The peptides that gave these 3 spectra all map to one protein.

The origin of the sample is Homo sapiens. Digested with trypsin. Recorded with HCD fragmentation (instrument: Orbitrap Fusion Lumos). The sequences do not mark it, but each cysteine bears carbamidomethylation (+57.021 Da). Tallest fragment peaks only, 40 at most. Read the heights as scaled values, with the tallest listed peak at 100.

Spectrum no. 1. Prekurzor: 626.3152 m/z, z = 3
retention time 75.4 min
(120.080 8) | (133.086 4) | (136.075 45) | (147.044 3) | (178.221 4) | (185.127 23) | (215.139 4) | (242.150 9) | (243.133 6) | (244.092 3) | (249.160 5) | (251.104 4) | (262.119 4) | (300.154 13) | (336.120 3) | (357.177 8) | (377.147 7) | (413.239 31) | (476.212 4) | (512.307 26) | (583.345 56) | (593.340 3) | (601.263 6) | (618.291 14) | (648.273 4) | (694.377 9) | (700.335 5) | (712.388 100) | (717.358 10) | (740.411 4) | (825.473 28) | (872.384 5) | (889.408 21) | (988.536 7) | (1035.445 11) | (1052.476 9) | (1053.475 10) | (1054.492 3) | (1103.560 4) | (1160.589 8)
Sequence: LQDFNVGDYIEAVLDR(+10.01) (prob. 99%)
Peak assignments: 120.080: Imm-F, 136.075: Imm-Y, 185.127: y1, 215.139: int. IE-CO, 242.150: b2, 243.133: int. IE, 244.092: int. QD, 262.119: int. FN, 300.154: y2, 336.120: int. GDY, 357.177: b3, 377.147: int. DFN, 413.239: y3, 476.212: int. DFNV, 512.307: y4, 583.345: y5, 601.263: b5-NH3, 618.291: b5, 694.377: y6-H2O, 700.335: b6-NH3, 712.388: y6, 717.358: b6, 825.473: y7, 872.384: b8-NH3, 889.408: b8, 988.536: y8, 1035.445: b9-NH3, 1052.476: b9, 1053.475: b9 13C, 1103.560: y9, 1160.589: y10

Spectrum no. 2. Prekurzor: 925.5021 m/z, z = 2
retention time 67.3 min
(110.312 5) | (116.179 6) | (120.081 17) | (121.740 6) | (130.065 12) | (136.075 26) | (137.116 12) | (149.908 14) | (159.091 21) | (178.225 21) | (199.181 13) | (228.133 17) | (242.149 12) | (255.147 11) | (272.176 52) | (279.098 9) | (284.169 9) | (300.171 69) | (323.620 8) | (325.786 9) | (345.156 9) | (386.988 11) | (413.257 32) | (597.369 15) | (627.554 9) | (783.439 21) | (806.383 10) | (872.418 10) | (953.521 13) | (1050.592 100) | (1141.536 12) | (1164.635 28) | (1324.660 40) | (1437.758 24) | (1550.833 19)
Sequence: WLLLCNPGLADTIVEK(+8.01) (prob. 99%)
Peak assignments: 137.116: y1-H2O, 159.091: Imm-W, 242.149: int. GLA, 272.176: a2, 284.169: y2, 300.171: b2, 413.257: b3, 597.369: y5, 783.439: y7, 1050.592: y10, 1164.635: y11, 1324.660: y12, 1437.758: y13, 1550.833: y14

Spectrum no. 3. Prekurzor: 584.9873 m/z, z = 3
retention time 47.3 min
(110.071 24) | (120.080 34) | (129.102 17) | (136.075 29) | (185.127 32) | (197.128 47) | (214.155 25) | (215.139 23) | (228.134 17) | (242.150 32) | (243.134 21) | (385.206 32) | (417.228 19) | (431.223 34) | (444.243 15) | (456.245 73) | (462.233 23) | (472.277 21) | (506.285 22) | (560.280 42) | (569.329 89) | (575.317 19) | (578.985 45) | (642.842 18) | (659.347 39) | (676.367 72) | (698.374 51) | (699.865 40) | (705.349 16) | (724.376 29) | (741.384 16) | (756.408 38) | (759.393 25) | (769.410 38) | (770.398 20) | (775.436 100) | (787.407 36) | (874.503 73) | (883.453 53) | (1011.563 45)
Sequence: QLLNCLHVVTLYNR(+10.01) (prob. 99%)
Peak assignments: 110.071: Imm-H, 136.075: Imm-Y, 185.127: y1, 197.128: int. TL-H2O, 214.155: a2, 215.139: int. TL, 228.134: int. LN, 242.150: b2, 431.223: b7-H2O^2, 462.233: y3, 506.285: y8^2, 575.317: y4, 578.985: parent-H2O^3, 642.842: y10^2, 659.347: y5-NH3, 676.367: y5, 699.865: y11^2, 724.376: b6-H2O, 756.408: y12^2, 775.436: y6, 874.503: y7, 1011.563: y8

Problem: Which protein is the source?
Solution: Glycogen phosphorylase, brain form (PYGB, P11216).

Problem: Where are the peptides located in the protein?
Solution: LQDFNVGDYIEAVLDR (255-270), WLLLCNPGLADTIVEK (492-507), QLLNCLHVVTLYNR (577-590).

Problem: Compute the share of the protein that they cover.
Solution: 46 out of 843 residues (5%).